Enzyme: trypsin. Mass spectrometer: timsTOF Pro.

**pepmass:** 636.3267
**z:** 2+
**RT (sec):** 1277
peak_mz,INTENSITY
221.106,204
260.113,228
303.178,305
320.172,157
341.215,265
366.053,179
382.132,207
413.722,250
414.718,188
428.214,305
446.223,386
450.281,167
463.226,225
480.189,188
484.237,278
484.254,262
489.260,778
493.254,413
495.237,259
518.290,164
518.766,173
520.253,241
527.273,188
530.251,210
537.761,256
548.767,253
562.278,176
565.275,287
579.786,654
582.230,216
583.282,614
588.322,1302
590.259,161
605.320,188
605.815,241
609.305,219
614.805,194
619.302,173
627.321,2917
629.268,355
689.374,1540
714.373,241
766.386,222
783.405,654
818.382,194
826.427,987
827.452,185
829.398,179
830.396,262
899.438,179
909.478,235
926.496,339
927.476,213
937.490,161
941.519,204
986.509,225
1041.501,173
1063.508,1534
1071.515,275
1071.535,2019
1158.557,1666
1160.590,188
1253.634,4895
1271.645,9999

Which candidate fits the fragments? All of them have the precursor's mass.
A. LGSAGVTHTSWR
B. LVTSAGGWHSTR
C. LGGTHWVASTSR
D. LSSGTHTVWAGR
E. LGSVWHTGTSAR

It is D, LSSGTHTVWAGR. Matches (b and y ions) = 2 for A, 3 for B, 2 for C, 13 for D and 2 for E.

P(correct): 99%
Peak annotations:
303.178,y3
413.722,y7²⁺
428.214,b5-H2O
446.223,b5
484.237,y9-NH3²⁺
489.260,y4
527.273,y10-H2O²⁺
565.275,b6-H2O
579.786,y11²⁺
583.282,b6
588.322,y5
627.321,p-H2O²⁺
689.374,y6
783.405,b8
826.427,y7
909.478,y8-H2O
927.476,y8
1071.535,y10
1158.557,y11
1271.645,p